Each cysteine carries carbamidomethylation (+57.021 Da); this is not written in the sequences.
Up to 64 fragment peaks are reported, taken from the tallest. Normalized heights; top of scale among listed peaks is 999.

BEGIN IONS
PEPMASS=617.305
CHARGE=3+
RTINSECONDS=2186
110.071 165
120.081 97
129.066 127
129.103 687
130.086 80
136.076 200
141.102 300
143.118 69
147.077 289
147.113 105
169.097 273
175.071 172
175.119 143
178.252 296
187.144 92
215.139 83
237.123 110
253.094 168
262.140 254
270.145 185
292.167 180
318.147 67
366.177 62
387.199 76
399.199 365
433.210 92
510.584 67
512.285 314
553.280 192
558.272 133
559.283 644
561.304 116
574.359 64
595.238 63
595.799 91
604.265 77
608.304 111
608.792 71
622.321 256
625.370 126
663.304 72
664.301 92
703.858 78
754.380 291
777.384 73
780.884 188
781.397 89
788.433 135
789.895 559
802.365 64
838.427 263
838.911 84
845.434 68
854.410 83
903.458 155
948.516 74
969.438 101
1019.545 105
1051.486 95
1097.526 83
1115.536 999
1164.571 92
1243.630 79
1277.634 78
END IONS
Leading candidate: SSPATYKPDDYIIHDK, near certain, 99%
Modified residues: none
Theoretical neutral mass: 1848.8894 Da
Bonds covered: 13 of 15
Precursor neutral mass: 1848.893 Da
Order taken from the database: P8-D9
Fragment ions: [(110.071, "Imm-H"), (129.103, "y1-H2O"), (130.086, "y1-NH3"), (136.076, "Imm-Y"), (141.102, "internal PA-CO"), (147.077, "a2"), (147.113, "y1"), (169.097, "internal PA"), (175.071, "b2"), (253.094, "internal HD"), (262.140, "y2"), (270.145, "internal PAT"), (292.167, "internal YK"), (366.177, "internal IHD"), (399.199, "y3"), (433.210, "internal PATY"), (512.285, "y4"), (558.272, "y9++"), (559.283, "y14+++"), (561.304, "internal PATYK"), (604.265, "b11-H2O++"), (622.321, "y10++"), (625.370, "y5"), (703.858, "y11++"), (754.380, "y12++"), (780.884, "y13-H2O++"), (788.433, "y6"), (789.895, "y13++"), (838.427, "y14++"), (903.458, "y7"), (1097.526, "y9-H2O"), (1115.536, "y9"), (1243.630, "y10")]

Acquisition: Species: Moorella thermoacetica ATCC 39073. Sample details: strain: ATCC 39073. The proteins were cleaved with trypsin. Instrument and fragmentation method: Orbitrap Fusion Lumos, HCD.